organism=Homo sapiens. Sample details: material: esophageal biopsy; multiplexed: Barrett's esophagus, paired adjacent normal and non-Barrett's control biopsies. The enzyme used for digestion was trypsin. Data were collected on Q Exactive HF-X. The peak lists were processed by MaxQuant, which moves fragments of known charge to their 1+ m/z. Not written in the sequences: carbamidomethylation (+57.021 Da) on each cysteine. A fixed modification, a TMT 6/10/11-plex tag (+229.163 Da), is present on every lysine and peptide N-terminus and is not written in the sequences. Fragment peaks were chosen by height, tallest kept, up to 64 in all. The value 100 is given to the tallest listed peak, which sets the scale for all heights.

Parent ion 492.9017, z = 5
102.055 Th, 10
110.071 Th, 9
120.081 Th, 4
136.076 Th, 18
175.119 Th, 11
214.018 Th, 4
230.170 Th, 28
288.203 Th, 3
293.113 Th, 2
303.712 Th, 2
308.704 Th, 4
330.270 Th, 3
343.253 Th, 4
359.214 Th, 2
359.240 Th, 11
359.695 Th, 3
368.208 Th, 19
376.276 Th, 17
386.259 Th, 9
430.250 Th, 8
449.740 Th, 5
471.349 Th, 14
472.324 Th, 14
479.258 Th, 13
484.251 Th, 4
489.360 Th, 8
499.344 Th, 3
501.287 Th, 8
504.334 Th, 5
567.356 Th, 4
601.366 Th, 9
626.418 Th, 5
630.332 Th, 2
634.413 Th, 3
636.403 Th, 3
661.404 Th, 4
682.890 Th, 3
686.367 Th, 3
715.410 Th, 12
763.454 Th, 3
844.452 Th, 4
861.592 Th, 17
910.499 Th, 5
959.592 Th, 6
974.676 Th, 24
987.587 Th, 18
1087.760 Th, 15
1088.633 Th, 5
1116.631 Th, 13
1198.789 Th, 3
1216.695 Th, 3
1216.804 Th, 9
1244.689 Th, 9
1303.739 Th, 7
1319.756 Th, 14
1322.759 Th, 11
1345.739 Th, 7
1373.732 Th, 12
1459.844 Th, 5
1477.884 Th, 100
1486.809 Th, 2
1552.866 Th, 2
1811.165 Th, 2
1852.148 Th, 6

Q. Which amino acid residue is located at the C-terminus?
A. Lysine (K).

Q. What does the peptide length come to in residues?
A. The peptide has 13 residues.

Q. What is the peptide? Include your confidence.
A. EAAEKEQELLKQK (99%)

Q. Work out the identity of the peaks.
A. imm E (102.055) | cleaved tag (230.170) | b1 (359.214) | y1 (376.276) | b2 (430.250) | b3 (501.287) | y2 (504.334) | b4 (630.332) | y3 (861.592) | a5 (959.592) | y4 (974.676) | b5 (987.587) | y5 (1087.760) | a6 (1088.633) | b6 (1116.631) | y6-H2O (1198.789) | a7 (1216.695) | y6 (1216.804) | b7 (1244.689) | a8 (1345.739) | b8 (1373.732) | b9 (1486.809)

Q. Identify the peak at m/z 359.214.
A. The ion observed at m/z 359.214 is b1. It represents the first residue (E), charge 1+.

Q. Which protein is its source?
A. Guanylate-binding protein 6 (GBP6, Q6ZN66), residues 496 to 508.

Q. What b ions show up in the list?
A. b1, b2, b3, b4, b5, b6, b7, b8 and b9.

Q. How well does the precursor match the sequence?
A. Calc. m/z 492.9027, error -2.0 ppm.